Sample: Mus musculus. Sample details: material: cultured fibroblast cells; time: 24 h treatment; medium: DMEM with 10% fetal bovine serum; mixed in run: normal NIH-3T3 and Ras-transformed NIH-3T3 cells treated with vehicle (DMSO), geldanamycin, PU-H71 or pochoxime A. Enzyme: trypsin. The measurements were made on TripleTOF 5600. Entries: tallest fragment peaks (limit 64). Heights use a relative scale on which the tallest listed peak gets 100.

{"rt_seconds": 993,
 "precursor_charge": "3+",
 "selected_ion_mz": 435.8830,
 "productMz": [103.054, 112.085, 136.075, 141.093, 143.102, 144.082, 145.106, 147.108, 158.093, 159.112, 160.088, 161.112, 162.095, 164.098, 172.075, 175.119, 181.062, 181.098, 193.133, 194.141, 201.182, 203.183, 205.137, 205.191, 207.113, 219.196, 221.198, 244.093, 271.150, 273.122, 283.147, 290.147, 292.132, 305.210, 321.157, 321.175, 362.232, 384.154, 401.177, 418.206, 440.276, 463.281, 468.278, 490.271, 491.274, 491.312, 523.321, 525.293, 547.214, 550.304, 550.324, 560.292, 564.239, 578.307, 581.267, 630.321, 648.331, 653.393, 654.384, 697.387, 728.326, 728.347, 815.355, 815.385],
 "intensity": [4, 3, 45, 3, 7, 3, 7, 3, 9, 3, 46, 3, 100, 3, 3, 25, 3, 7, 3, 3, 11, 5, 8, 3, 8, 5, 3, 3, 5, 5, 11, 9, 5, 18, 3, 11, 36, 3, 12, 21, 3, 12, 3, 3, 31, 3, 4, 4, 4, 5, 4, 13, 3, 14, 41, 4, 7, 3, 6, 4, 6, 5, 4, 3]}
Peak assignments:
mz,ion
136.075,Y immonium
581.267,y4
362.232,b1
491.274,b2
175.119,y1
418.206,y3
305.210,tag ion
578.307,b3
560.292,b3-H2O
463.281,a2
401.177,y3-NH3
158.093,y1-NH3
290.147,y2
728.326,y5
273.122,y2-NH3
550.304,a3
815.355,y6
244.093,QD internal
112.085,R-NH3 immonium
564.239,y4-NH3
Match: [+304.2054]-GESFYQDR
Confidence in the match: 0.99
Alternative assignments: none in contention
Mods: an iTRAQ 8-plex tag on the N-terminus; Chemical formula: C50[13C]7H84N15[15N]O19; Precursor error: -2.5 ppm; Matched intensity: 48%; Source protein: Arginine--tRNA ligase, cytoplasmic (Rars1, Q9D0I9); Location: 334-341; Organism: Mus musculus; Measured neutral mass: 1304.627 Da; Order taken from the database: none